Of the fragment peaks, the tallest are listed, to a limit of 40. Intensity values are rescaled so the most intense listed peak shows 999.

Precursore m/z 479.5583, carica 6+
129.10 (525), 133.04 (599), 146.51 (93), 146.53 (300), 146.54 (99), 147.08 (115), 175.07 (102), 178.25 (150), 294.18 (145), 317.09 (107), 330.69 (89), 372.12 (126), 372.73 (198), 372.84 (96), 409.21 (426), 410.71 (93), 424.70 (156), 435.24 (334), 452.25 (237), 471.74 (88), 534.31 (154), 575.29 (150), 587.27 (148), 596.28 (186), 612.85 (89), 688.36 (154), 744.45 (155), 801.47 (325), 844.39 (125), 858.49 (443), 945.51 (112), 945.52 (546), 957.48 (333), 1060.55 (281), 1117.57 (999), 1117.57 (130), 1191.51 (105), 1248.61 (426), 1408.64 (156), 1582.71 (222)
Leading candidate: IKDAM(ox)IC(cam)AGASGVSSC(cam)MGDSGGPLVC(cam)KK, probability 0.99
Mods: oxidation on M5, carbamidomethylation on C7, carbamidomethylation on C16 and carbamidomethylation on C26; Calculated mass: 2871.3057 Da; Residues whose order the peaks leave open: I1-M5, A8-G12, P23-L24, C26-K28
Annotation:
mz,ion
435.24,y3
534.31,y4
744.45,y6
372.73,y6^2+
801.47,y7
858.49,y8
945.52,y9
1060.55,y10
1117.57,y11
1248.61,y12
1408.64,y13
1582.71,y15
575.29,b5
688.36,b6
424.70,b7^2+
596.28,b12^2+
129.10,y1-18
587.27,b12-18^2+
147.08,int SS-28
175.07,int SS
133.04,immonium C(cam)

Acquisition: Enzymatic digestion was performed using trypsin. For these spectra the fragmentation method was HCD.